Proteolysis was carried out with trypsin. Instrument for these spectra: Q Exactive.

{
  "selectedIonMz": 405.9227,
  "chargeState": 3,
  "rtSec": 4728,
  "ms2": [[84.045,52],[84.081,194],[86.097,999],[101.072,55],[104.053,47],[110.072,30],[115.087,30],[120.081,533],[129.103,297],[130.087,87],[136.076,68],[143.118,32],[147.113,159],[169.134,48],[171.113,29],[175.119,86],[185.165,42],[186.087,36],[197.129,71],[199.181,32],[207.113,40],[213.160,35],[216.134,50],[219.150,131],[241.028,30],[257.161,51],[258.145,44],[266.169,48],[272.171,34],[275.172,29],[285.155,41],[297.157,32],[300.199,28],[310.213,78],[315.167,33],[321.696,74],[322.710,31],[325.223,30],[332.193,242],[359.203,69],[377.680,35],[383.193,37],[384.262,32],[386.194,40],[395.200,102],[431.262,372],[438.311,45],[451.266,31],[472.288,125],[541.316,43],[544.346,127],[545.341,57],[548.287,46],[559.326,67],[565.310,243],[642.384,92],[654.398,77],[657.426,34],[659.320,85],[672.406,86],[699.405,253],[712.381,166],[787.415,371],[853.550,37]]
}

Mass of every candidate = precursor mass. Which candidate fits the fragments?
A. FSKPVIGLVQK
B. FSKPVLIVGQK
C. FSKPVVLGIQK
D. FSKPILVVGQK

Selected: B, FSKPVLIVGQK. Matched b and y ions stand at 7 for A, 10 for B, 5 for C and 6 for D.

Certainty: 90%
Fragment assignments: imm L/I (86.097), imm F (120.081), y4 (431.262), y1-H2O (129.103), y3 (332.193), imm K-NH3 (84.081), y1 (147.113), y5 (544.346), y1-NH3 (130.087), b6 (672.406), internal PVL (310.213), b6-H2O (654.398), internal PV (197.129), b5 (559.326), imm Q (101.072), imm Q-NH3 (84.045), y2-H2O (257.161), y4^2 (216.134), internal PV-CO (169.134), internal KPVL (438.311), y2-NH3 (258.145), b5-H2O (541.316), internal VL-CO (185.165), internal VGQ (285.155), a2 (207.113), y8 (853.550), internal GQ (186.087), internal VL (213.160), y6 (657.426), y3-NH3 (315.167), internal KPV (325.223), y2 (275.172)